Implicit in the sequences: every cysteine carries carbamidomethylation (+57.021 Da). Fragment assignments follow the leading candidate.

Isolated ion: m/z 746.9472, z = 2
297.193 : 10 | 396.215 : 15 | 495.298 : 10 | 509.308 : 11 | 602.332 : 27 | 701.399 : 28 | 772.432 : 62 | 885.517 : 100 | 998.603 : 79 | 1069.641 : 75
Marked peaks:
y6 602.332
y7 701.399
y8 772.432
y9 885.517
y10 998.603
y11 1069.641
b6 495.298
Candidate sequences:
1) VAGPVAIIAVGAEVAR	probable, 90%
Modifications: none
Chemical formula: C67H117N19O19
Theoretical neutral mass: 1491.8773 Da
Precursor error: +1.7 ppm
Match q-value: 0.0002
Measured neutral mass: 1491.880 Da

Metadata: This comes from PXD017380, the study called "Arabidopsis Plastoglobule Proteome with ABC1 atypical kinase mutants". Taxon: Arabidopsis thaliana. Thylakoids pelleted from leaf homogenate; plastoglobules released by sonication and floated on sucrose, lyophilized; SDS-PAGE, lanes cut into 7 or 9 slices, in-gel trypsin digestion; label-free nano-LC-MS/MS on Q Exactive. Sample details: strain: Col-0; time: 2.5 weeks growth; medium: soil, 16 hour photoperiod. Proteins were proteolysed with trypsin. Instrument = Q Exactive.